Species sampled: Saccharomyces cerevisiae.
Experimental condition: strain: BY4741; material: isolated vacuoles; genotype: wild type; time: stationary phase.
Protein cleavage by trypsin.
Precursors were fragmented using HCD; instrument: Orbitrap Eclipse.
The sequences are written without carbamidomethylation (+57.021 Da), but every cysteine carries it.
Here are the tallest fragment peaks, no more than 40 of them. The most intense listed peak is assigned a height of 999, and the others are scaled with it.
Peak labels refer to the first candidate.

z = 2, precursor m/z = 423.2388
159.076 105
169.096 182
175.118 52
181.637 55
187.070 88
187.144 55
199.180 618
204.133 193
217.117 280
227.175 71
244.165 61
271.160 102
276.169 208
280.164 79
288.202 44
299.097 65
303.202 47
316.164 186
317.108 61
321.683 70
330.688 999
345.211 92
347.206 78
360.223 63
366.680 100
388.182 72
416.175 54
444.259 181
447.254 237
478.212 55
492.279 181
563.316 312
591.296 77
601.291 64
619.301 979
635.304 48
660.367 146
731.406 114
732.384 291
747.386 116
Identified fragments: y_2 +GK 204.133 | y_3 +V 303.202 | y_4 +G 360.223 | y_5 +S 447.254 | y_7 +GD 619.301 | y_8 +L 732.384 | b_2 +IL 227.175 | y_7-H2O 601.291 | a_2 199.180 | GDSG internal 317.108
Rank 1: ILGDSGVGK
How sure: 50%
Could also be: LIGDSGVGK, probability 50%
I/L variants: identical fragment masses.